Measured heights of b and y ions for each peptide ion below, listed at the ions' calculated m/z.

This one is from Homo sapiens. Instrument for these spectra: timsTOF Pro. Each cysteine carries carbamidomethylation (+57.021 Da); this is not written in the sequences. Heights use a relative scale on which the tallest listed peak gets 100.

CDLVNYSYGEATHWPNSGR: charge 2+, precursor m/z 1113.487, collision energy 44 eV
276.065   67 b2
389.149   33 b3
488.217   69 b4
530.268   13 y5
716.347   100 y6
765.324   61 b6
852.356   32 b7
1154.534   29 y10
1201.483   32 b10
1211.555   13 y11
1272.520   15 b11

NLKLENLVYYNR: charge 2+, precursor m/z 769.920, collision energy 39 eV
289.162   97 y2
356.229   57 b3
452.225   35 y3
469.313   41 b4
598.356   80 b5
615.289   100 y4
712.399   53 b6
714.357   83 y5
827.441   24 y6
924.551   54 b8
941.484   41 y7
1070.526   27 y8
1183.611   26 y9
1311.706   55 y10
1364.721   33 b11

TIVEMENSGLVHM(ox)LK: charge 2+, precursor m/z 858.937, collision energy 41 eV
215.139   100 b2
314.207   48 b3
407.232   35 y3
443.250   32 b4
544.291   22 y4
574.291   46 b5
643.360   30 y5
703.333   25 b6
756.444   89 y6
813.465   20 y7
817.376   38 b7
900.497   24 y8
1014.540   30 y9
1143.583   42 y10
1274.623   12 y11
1310.641   20 b12
1403.666   23 y12

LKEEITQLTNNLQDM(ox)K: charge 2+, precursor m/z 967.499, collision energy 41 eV
242.186   93 b2
294.148   79 y2
409.175   94 y3
500.271   29 b4
537.234   86 y4
613.356   30 b5
650.318   51 y5
714.403   55 b6
764.361   28 y6
842.462   100 b7
878.404   69 y7
955.546   93 b8
979.451   24 y8
1092.535   33 y9
1220.594   60 y10
1640.849   31 b14

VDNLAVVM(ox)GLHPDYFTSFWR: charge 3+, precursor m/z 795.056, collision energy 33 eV
329.146   100 b3
442.230   47 b4
513.267   76 b5
595.299   60 y4
836.882   12 y13 2+
858.439   29 b8
886.417   74 y14 2+
935.951   67 y15 2+
971.469   97 y16 2+
1006.478   43 y7
1028.011   31 y17 2+
1028.544   74 b10
1085.033   42 y18 2+
1121.505   35 y8
1142.546   24 y19 2+

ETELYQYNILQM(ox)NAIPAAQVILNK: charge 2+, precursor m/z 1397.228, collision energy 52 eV
360.140   30 b3
374.240   43 y3
473.224   29 b4
487.324   74 y4
586.392   10 y5
636.288   57 b5
714.451   68 y6
764.346   18 b6
785.488   9 y7
927.409   26 b7
953.578   100 y9
1041.452   42 b8
1066.662   23 y10
1137.699   36 y11
1154.536   35 b9
1251.742   22 y12
1267.620   62 b10
1398.777   22 y13
1526.836   9 y14
1542.714   21 b12